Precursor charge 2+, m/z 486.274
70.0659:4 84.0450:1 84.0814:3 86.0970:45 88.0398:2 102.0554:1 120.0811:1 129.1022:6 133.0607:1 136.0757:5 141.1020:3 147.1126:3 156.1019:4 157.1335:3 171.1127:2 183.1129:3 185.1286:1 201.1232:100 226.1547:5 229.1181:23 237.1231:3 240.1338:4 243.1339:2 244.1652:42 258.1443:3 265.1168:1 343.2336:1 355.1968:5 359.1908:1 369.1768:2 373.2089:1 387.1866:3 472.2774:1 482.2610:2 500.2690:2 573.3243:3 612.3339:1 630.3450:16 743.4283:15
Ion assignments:
201.1232	a2
86.0970	immonium L/I
244.1652	y2
229.1181	b2
630.3450	y6
743.4283	y7
129.1022	y1-H2O
226.1547	y2-H2O
355.1968	y3-H2O
70.0659	immonium P
240.1338	internal LGS-H2O
147.1126	y1
258.1443	internal LGS
84.0814	immonium K-NH3
387.1866	internal GSLE
573.3243	y5
88.0398	a1
243.1339	internal LE
171.1127	internal LG
102.0554	immonium E
373.2089	y3
612.3339	y6-H2O
84.0450	immonium E-H2O
Potential peptides:
#1 DILGSLEPK	near certain
Modified residues: none
Monoisotopic mass: 970.5335 Da
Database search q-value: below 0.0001
Protein match: Methionine adenosyltransferase (metK, A0A0H3C5U2)
Taxon: Caulobacter vibrioides
Observed mass: 970.533 Da

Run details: The sample was prepared from Caulobacter vibrioides. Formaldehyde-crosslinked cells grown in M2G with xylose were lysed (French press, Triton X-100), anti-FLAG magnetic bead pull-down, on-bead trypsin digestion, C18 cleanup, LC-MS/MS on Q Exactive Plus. Recorded for this sample: strain: NA1000 derivative; material: cells; extract: anti-FLAG co-immunoprecipitation after formaldehyde crosslinking. The enzyme used for digestion was trypsin. Instrument = Q Exactive Plus; fragmentation = HCD.